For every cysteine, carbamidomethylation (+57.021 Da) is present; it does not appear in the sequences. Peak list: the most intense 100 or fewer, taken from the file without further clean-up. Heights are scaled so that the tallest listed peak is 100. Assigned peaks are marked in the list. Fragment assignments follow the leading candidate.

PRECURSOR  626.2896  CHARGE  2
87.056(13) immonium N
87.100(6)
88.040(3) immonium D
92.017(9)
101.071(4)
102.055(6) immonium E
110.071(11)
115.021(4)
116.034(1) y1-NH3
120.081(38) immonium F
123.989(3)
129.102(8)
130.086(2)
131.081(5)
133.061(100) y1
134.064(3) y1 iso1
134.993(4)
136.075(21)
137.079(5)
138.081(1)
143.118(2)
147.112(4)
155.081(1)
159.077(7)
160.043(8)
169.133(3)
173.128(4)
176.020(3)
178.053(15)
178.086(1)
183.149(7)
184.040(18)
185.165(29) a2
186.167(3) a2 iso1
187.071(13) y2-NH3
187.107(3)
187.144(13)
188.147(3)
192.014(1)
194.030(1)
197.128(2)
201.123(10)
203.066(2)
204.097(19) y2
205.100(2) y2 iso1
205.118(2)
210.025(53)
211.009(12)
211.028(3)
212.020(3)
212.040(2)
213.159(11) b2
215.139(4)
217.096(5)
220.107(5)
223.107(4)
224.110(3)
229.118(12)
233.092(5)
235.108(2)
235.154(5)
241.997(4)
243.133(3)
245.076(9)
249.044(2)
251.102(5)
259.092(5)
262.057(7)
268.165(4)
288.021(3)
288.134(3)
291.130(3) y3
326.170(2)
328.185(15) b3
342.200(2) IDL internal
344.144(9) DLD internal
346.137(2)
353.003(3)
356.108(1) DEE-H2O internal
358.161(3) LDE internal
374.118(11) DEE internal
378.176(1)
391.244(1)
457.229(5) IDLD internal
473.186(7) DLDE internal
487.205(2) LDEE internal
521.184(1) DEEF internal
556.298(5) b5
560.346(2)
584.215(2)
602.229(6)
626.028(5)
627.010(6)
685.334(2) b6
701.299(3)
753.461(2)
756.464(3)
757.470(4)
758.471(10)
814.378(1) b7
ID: VIDLDEEFSAN
How sure: 0.99
Modifications: none
Theoretical neutral mass: 1250.5667 Da
Mass error: -1.6 ppm
Intensity explained: 43%
Protein: Desmoglein-1 (DSG1, Q02413)
Species: Homo sapiens

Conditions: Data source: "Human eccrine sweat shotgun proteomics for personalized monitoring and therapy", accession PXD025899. The sample was prepared from Homo sapiens. Experimental condition: material: eccrine sweat; clinical group: healthy. Digestion: trypsin. Recorded on Q Exactive Plus. Peaks come from MaxQuant's processed lists, in which most multiply charged fragments are given as 1+.